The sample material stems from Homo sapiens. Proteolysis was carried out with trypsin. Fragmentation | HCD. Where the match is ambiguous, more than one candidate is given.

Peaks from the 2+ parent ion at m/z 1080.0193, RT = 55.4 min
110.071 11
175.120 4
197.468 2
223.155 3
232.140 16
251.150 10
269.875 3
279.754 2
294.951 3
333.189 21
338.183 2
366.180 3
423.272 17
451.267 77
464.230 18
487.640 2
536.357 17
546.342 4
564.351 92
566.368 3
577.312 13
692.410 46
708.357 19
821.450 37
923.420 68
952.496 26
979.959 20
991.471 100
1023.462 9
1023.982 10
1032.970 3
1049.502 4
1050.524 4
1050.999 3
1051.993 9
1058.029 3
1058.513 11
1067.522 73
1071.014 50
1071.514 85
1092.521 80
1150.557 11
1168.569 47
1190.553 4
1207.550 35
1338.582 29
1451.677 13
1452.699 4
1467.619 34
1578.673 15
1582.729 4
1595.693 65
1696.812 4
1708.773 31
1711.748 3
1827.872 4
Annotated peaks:
  175.120 y1 +R
  232.140 y2 +G
  333.189 y3 +T
  464.230 y4 +M
  577.312 y5 +L
  708.357 y6 +M
  991.471 y9 +PGE
  1092.521 y10 +T
  1207.550 y11 +D
  1338.582 y12 +M
  1467.619 y13 +E
  1595.693 y14 +Q
  1708.773 y15 +I
  923.420 y16++ +H
  979.959 y17++ +I
  451.267 b4
  564.351 b5 +I
  692.410 b6 +Q
  821.450 b7 +E
  952.496 b8 +M
  1067.522 b9 +D
  1168.569 b10 +T
  1451.677 b13 +PGE
  1582.729 b14 +M
  1578.673 y14-NH3
  546.342 b5-H2O
  1049.502 b9-H2O
  1150.557 b10-H2O
  423.272 a4
  536.357 a5
  1071.014 p-H2O++
  1071.514 p-NH3++
  223.155 int IH-CO
  251.150 int IH
  338.183 int SIH
  110.071 imm. H
Top candidate: ISIHIQEMDTPGEMLMTGR - 0.99
Theoretical neutral mass: 2158.0221 Da
Mass error: +0.9 ppm
Share of listed intensity explained: 93%
Bonds covered: 15 of 18
Taxon: Homo sapiens